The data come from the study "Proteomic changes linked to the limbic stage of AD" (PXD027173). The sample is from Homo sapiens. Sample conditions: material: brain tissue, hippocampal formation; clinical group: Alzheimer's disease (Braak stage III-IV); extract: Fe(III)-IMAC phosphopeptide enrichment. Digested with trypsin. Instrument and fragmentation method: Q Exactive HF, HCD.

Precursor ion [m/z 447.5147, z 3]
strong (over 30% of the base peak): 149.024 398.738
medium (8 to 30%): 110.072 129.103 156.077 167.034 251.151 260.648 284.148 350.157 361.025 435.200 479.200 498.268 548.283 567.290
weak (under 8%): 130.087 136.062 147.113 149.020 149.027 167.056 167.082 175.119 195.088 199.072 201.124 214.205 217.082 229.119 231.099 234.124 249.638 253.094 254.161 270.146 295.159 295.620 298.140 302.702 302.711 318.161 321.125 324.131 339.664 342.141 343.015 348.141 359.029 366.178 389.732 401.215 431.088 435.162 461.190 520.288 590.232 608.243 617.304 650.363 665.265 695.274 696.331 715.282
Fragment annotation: 156.077 (y1), 350.157 (y3), 479.200 (y4), 608.243 (y5), 695.274 (y6), 348.141 (y6++), 251.151 (b2), 366.178 (b3), 461.190 (y4-H2O), 231.099 (y4-H2O++), 590.232 (y5-H2O), 295.620 (y5-H2O++), 435.200 (b4-H3PO4), 548.283 (b5-H3PO4), 715.282 (b6-H2O), 318.161 (b6-H3PO4++), 324.131 (internal EGH), 110.072 (immonium H)
Match: LHDS[+79.9663]ISEEGHH
Confidence: 0.99
Calculated monoisotopic mass: 1339.5194 Da; Mass error: +2.1 ppm; Matched intensity: 26%; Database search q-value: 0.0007; Source protein: Calcium/calmodulin-dependent protein kinase type II subunit alpha (CAMK2A, Q9UQM7); Taxon: Homo sapiens; Observed mass: 1339.522 Da; Order not shown by the fragments: L1-H2, S4-I5, G9-H10